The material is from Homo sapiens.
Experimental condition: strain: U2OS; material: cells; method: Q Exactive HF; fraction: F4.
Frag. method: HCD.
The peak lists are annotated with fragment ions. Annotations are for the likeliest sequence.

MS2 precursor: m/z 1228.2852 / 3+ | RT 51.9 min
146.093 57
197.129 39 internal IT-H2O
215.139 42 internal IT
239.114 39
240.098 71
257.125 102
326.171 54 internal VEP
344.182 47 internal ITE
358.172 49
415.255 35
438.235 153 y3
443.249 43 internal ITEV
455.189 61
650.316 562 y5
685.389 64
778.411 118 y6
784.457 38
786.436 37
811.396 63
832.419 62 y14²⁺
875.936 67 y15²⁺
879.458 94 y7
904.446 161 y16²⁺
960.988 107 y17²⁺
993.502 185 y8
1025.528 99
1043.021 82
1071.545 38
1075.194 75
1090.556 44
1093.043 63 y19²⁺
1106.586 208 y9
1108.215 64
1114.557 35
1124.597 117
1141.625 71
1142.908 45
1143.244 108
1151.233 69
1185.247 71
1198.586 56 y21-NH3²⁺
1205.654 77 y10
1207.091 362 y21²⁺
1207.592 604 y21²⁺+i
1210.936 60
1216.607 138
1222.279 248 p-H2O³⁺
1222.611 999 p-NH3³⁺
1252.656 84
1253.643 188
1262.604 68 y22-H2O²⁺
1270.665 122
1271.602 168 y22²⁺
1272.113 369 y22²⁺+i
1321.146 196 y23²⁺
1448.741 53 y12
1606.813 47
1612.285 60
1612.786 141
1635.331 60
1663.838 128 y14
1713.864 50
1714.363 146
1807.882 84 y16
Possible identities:
#1 [Acetyl]-TEAKITEVKVEPMTYLGSSQNEVLNTKPDYQK (prob. 0.80)